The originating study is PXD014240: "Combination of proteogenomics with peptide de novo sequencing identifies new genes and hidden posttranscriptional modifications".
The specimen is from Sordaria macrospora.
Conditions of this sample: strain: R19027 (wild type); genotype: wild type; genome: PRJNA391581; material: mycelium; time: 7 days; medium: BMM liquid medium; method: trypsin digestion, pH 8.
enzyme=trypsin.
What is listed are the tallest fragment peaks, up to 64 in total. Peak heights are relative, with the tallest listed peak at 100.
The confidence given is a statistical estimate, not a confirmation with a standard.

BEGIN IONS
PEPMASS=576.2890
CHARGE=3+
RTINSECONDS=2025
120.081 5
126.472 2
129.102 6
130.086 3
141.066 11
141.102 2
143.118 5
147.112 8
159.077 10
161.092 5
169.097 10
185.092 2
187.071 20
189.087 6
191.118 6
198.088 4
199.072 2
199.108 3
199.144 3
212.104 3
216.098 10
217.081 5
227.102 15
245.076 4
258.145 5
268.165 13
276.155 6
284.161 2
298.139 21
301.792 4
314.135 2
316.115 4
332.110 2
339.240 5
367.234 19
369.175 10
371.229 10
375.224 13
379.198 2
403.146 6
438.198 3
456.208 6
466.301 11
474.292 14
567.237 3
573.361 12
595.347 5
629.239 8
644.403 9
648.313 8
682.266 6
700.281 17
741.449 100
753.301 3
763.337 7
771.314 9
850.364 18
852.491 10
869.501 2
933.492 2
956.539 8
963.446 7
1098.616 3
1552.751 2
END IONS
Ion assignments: 147.112: y1 +K | 276.155: y2 +E | 375.224: y3 +V | 474.292: y4 +V | 573.361: y5 +V | 644.403: y6 +A | 741.449: y7 +P | 371.229: y7++ | 869.501: y8 +Q | 956.539: y9 +S | 1098.616: y11 +AA | 187.071: b2 +AD | 316.115: b3 +E | 403.146: b4 +S | 629.239: b6 +PE | 700.281: b7 +A | 771.314: b8 +A | 129.102: y1-H2O | 130.086: y1-NH3 | 258.145: y2-H2O | 852.491: y8-NH3 | 682.266: b7-H2O | 753.301: b8-H2O | 159.077: a2 | 141.102: int. PA-CO | 169.097: int. PA | 185.092: int. SP | 189.087: int. ES-CO | 198.088: int. SQ-H2O | 199.072: int. ES-H2O | 199.108: int. PE-CO | 199.144: int. VV | 216.098: int. SQ | 217.081: int. ES | 227.102: int. PE | 245.076: int. DE | 268.165: int. PAV | 298.139: int. PEA | 314.135: int. ESP | 332.110: int. DES | 367.234: int. PAVV | 369.175: int. PEAA | 456.208: int. PEAAS | 466.301: int. PAVVV | 595.347: int. PAVVVE
Possible identities:
* ADESPEAASQPAVVVEK (confidence 99%)
Mods: none; Monoisotopic mass: 1725.8421 Da; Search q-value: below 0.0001; Protein: Uncharacterized protein (SMACR_06292, A0A8S8ZWH9); Protein positions: 591-607; Species: Sordaria macrospora; Order taken from the database: A1-D2, P5-E6